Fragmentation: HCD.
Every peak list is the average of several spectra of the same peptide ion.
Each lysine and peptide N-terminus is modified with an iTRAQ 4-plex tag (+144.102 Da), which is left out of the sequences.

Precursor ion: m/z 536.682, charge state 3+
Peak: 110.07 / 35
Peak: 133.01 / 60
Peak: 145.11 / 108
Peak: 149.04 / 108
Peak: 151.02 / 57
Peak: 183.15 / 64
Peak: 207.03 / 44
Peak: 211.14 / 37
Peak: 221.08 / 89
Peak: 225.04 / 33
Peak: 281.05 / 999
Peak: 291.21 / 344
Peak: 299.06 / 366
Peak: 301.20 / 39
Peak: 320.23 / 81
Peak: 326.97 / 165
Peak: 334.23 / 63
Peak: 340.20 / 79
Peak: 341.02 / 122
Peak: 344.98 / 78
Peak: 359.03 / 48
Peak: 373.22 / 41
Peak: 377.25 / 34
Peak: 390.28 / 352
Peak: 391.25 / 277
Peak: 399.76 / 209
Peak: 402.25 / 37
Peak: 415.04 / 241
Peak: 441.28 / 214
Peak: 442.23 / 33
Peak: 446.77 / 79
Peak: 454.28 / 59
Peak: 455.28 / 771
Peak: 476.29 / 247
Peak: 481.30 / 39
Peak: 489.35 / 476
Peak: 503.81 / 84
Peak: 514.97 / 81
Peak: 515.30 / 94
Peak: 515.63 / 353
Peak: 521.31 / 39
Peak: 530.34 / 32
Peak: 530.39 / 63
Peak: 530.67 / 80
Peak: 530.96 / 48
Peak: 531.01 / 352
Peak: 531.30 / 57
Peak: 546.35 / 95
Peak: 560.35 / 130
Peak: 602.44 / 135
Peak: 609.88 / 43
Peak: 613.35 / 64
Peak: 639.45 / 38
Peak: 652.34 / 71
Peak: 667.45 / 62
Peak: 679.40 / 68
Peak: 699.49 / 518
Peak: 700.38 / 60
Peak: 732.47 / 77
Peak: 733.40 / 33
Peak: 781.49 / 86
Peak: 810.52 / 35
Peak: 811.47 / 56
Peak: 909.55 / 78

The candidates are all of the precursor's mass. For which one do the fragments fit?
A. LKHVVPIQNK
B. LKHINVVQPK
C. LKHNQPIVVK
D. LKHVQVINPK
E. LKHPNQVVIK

C; LKHNQPIVVK. Match counts for b and y ions: 4 for A, 4 for B, 15 for C, 4 for D and 6 for E.

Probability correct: 0.99
Fragment matches:
  110.07 H immonium
  145.11 intact tag
  183.15 int(PI-CO)
  211.14 int(PI)
  291.21 y1
  334.23 b3 2+
  390.28 y2
  391.25 b4 2+
  446.77 b5-NH3 2+
  455.28 b5 2+
  489.35 y3
  503.81 b6 2+
  530.39 b2
  530.67 precursor-H2O 3+
  531.01 precursor-NH3 3+
  560.35 b7 2+
  602.44 y4
  609.88 b8 2+
  639.45 a3
  667.45 b3
  699.49 y5
  781.49 b4
  810.52 y6-NH3
  909.55 b5